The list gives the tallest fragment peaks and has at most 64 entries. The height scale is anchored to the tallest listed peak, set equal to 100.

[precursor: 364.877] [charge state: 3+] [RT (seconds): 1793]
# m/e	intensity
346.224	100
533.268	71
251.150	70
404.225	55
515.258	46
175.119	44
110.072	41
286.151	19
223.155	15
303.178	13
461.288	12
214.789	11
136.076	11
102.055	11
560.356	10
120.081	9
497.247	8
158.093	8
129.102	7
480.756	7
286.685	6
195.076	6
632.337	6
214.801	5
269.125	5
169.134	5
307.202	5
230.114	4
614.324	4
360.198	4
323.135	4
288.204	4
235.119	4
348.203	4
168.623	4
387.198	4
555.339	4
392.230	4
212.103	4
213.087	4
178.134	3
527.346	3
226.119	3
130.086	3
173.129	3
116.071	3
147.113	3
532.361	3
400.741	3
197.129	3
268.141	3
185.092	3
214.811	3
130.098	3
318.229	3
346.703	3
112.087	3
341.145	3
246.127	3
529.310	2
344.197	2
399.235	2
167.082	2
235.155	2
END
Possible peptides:
1. HLLPVETQR (99%)
PTMs: none
Monoisotopic mass: 1091.6087 Da
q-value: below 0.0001
Measured neutral mass: 1091.609 Da
Annotated peaks: {"immonium E": 102.055, "immonium H": 110.072, "immonium R-NH3": 112.087, "y1-NH3": 158.093, "int PV-CO": 169.134, "y1": 175.119, "int PV": 197.129, "int TQ-H2O": 212.103, "a2": 223.155, "int TQ": 230.114, "b2": 251.150, "y2-NH3": 286.151, "y2": 303.178, "b3-H2O": 346.224, "y3-NH3": 387.198, "y3": 404.225, "b4": 461.288, "y4-H2O": 515.258, "a5": 532.361, "y4": 533.268, "b5": 560.356, "y5-H2O": 614.324, "y5": 632.337}

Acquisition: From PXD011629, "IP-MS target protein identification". Sample details: material: SDS-PAGE gel band of immunoprecipitate; treatment: immunoprecipitation with monoclonal antibody; extract: antibody pull-down, in-gel digest. The proteins underwent trypsin digestion. The technique used to fragment the peptides was HCD.